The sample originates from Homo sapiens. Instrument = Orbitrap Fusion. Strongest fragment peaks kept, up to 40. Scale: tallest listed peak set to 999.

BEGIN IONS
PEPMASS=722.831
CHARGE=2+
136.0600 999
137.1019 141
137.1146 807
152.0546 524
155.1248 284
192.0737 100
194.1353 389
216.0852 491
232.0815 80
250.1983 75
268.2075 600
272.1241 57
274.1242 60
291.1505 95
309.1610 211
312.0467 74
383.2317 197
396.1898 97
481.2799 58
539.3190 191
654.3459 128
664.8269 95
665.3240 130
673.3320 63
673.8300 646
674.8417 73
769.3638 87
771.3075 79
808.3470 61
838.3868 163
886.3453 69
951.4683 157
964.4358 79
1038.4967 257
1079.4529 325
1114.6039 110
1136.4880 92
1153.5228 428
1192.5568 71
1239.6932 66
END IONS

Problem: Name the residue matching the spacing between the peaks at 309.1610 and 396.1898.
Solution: Gap of 87.0288 observed, consistent with residue mass 87.0320 for serine (S).

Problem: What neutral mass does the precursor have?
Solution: Mass (neutral) 1443.647 Da, computed as (m/z − 1.00728) × 2.

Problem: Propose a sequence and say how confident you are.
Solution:
  GK[Label:13C(6)15N(2)]DSLS[Phospho]DDGVDLK[Label:13C(6)15N(2)] - 98%

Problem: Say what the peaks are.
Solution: y1-H2O = 137.11 | prec-H3PO4++ = 673.83 | y2 = 268.21 | y11-H3PO4 = 1153.52 | b2 = 194.14 | b11-H3PO4 = 1079.45 | y1 = 155.12 | y10-H3PO4 = 1038.50 | b3 = 309.16 | y3 = 383.23 | y5 = 539.32 | y8-H3PO4 = 838.39 | y9-H3PO4 = 951.47 | y6 = 654.35 | b4 = 396.19 | b3-H2O = 291.15 | y10 = 1136.49 | y7 = 769.36 | b10-H3PO4 = 964.44 | y2-H2O = 250.20 | b8-H3PO4 = 808.35 | int. DGV = 272.12

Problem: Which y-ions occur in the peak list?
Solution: y1, y2, y3, y5, y6, y7 and y10.

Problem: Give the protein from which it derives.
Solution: Tyrosine-protein kinase Lyn (LYN, P07948), residues 8 to 20.